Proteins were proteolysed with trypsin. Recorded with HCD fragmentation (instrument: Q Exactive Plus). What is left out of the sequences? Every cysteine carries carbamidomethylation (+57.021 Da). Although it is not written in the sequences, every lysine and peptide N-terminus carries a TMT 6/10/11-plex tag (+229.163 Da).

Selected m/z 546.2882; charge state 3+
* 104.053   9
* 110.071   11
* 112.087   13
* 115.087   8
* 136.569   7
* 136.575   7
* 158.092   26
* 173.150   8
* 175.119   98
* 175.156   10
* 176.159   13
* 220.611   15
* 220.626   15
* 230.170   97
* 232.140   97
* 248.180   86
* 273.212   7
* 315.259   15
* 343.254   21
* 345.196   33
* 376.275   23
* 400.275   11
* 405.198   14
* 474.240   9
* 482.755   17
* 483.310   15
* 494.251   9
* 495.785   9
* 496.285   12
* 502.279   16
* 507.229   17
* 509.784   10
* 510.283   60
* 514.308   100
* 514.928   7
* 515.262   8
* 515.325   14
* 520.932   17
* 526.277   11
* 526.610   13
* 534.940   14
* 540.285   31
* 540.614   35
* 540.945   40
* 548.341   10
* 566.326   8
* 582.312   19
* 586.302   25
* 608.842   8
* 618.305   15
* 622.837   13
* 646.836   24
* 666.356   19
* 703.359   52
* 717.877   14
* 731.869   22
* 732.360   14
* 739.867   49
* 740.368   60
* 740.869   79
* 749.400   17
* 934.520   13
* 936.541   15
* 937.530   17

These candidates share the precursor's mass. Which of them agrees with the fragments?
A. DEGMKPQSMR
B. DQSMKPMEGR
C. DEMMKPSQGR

Option: A; peptide: DEGMKPQSMR.

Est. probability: 95%
Explained peaks: 175.119 y1, 230.170 intact tag, 510.283 b5++, 540.945 precursor-NH3+++ isotope, 540.614 precursor-NH3+++, 345.196 b1, 540.285 precursor-H2O+++, 158.092 y1-NH3, 646.836 y9++, 731.869 b9++, 582.312 y8++, 666.356 b8++, 618.305 y5, 112.087 imm. R-NH3, 622.837 b7++, 104.053 imm. M, 474.240 b2